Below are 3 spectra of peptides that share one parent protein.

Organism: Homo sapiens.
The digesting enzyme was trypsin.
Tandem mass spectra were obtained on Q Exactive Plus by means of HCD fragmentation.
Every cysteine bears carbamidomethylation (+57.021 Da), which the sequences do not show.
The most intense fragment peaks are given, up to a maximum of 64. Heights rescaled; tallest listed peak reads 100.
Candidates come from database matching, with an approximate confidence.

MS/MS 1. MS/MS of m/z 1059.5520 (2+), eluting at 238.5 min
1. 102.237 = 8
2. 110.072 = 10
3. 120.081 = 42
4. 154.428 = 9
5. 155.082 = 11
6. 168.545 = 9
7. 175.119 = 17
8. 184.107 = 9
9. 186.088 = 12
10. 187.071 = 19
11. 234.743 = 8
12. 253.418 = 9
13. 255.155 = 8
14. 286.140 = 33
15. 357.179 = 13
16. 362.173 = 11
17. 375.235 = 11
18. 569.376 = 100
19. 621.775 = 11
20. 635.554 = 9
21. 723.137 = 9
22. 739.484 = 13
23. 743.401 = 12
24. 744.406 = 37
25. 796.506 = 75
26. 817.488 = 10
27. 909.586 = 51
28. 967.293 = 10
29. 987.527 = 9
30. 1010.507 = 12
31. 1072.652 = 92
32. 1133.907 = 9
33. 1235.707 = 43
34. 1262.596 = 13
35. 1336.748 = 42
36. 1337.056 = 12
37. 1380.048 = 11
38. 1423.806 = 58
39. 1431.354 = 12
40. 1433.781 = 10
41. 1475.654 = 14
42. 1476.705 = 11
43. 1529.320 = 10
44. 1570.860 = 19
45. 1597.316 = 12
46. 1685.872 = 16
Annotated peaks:
m/z 120.081: imm(F)
m/z 175.119: y1
m/z 187.071: b2
m/z 286.140: b3
m/z 362.173: internal VFD
m/z 569.376: y5
m/z 739.484: y7
m/z 796.506: y8
m/z 909.586: y9
m/z 1072.652: y10
m/z 1235.707: y11
m/z 1336.748: y12
m/z 1423.806: y13
m/z 1570.860: y14
m/z 1685.872: y15
Assignment: GEVFDFSTYYLGGIPIAIR (99%)

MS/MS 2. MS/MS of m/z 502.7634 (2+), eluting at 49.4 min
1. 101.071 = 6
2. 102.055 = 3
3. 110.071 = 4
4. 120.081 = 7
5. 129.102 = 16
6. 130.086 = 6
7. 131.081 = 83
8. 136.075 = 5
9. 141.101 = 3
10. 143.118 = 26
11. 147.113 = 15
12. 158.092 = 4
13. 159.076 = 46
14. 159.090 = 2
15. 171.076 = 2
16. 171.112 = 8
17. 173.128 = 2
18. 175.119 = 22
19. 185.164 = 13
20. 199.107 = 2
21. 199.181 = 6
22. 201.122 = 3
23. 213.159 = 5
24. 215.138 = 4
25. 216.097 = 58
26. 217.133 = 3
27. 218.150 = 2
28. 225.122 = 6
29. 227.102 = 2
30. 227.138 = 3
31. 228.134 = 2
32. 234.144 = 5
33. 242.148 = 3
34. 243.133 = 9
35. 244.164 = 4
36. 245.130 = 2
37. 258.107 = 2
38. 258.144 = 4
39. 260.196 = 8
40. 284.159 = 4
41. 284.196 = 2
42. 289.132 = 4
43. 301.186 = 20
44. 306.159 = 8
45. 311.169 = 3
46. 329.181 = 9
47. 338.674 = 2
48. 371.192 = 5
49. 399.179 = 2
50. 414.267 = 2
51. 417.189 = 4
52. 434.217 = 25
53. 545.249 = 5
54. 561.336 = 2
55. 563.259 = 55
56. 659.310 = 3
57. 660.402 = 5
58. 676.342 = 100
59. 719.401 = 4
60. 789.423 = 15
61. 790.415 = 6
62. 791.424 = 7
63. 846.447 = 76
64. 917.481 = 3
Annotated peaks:
m/z 101.071: imm(Q)
m/z 102.055: imm(E)
m/z 131.081: a2
m/z 143.118: internal GL-CO
m/z 158.092: y1-NH3
m/z 159.076: b2
m/z 171.112: internal GL
m/z 175.119: y1
m/z 215.138: internal LE-CO
m/z 216.097: b3
m/z 225.122: internal LE-H2O
m/z 242.148: internal AGL
m/z 243.133: internal LE
m/z 258.107: internal EQ
m/z 284.196: internal GLL
m/z 289.132: y2-NH3
m/z 301.186: a4
m/z 306.159: y2
m/z 311.169: b4-H2O
m/z 329.181: b4
m/z 338.674: y5^2
m/z 371.192: internal LEQ
m/z 417.189: y3-NH3
m/z 434.217: y3
m/z 545.249: y4-H2O
m/z 563.259: y4
m/z 659.310: y5-NH3
m/z 676.342: y5
m/z 789.423: y6
m/z 846.447: y7
m/z 917.481: y8
Assignment: SAGLLEQMR (99%)

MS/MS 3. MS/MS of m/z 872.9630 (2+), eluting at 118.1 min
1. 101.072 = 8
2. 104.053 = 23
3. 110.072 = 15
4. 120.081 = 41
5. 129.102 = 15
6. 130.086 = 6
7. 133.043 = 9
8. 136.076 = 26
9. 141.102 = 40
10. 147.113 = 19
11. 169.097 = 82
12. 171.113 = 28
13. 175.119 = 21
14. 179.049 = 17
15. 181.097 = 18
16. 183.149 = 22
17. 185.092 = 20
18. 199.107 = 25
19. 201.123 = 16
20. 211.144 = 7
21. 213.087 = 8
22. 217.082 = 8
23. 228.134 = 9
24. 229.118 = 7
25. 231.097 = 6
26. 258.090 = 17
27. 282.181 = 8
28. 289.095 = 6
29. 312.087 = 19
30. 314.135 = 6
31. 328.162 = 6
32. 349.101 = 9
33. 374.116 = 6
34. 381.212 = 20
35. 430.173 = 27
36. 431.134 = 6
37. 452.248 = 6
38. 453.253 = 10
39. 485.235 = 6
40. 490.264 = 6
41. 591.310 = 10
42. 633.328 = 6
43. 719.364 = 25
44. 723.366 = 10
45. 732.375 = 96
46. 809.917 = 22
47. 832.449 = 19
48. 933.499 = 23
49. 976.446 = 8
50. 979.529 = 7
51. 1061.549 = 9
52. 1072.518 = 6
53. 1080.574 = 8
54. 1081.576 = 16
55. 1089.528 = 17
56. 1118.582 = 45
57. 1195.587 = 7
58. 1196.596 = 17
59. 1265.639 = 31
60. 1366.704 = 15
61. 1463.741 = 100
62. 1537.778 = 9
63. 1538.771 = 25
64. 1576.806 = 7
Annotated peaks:
m/z 101.072: imm(Q)
m/z 120.081: imm(F)
m/z 141.102: a2
m/z 169.097: b2
m/z 171.113: internal PT-CO
m/z 175.119: y1
m/z 181.097: internal PT-H2O
m/z 183.149: internal PI-CO
m/z 199.107: internal PT
m/z 201.123: internal TV
m/z 211.144: internal PI
m/z 282.181: b3
m/z 490.264: y4
m/z 591.310: y5
m/z 633.328: y11^2
m/z 719.364: y6
m/z 723.366: y13-H2O^2
m/z 732.375: y13^2
m/z 832.449: y7
m/z 933.499: y8
m/z 1061.549: y9
m/z 1118.582: y10
m/z 1265.639: y11
m/z 1366.704: y12
m/z 1463.741: y13
m/z 1576.806: y14
Assignment: APIPTFGQTIQTTVDR (99%)

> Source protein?
Laminin subunit alpha-3 (LAMA3, Q16787).